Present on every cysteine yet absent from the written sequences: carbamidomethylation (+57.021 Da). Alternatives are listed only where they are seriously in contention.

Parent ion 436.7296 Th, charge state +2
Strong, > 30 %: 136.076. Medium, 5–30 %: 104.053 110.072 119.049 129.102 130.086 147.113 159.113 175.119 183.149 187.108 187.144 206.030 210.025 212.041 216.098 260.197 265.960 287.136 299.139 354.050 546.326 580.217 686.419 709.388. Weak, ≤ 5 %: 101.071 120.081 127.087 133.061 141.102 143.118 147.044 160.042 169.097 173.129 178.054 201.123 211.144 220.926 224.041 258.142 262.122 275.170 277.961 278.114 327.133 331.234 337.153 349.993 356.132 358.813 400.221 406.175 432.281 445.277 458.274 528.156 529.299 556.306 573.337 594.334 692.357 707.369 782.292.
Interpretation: YYNTALK [0.99]
Theoretical neutral mass: 871.4440 Da; Matched intensity: 55%; Bond coverage: 6 of 6; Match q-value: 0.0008; Observed mass: 871.445 Da; Order taken from the database: none
Labelled peaks:
| m/z | ion |
|---|---|
| 136.076 | Imm-Y |
| 709.388 | y(6) |
| 546.326 | y(5) |
| 299.139 | a(2) |
| 129.102 | y(1)-H2O |
| 147.113 | y(1) |
| 130.086 | y(1)-NH3 |
| 287.136 | int. NTA |
| 260.197 | y(2) |
| 216.098 | int. NT |
| 432.281 | y(4) |
| 529.299 | y(5)-NH3 |
| 331.234 | y(3) |
| 400.221 | int. NTAL |
| 692.357 | y(6)-NH3 |
| 327.133 | b(2) |
| 278.114 | int. YN |

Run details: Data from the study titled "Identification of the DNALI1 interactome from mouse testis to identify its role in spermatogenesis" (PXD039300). Species sampled: Mus musculus. The sample: material: testis; genotype: Dnali1 knockout; treatment: anti-DNALI1 immunoprecipitation; extract: anti-DNALI1 immunoprecipitate; method: Orbitrap Fusion HCD DDA. Proteins were subjected to digestion with trypsin. Note that fragments of known charge are reported as if singly charged.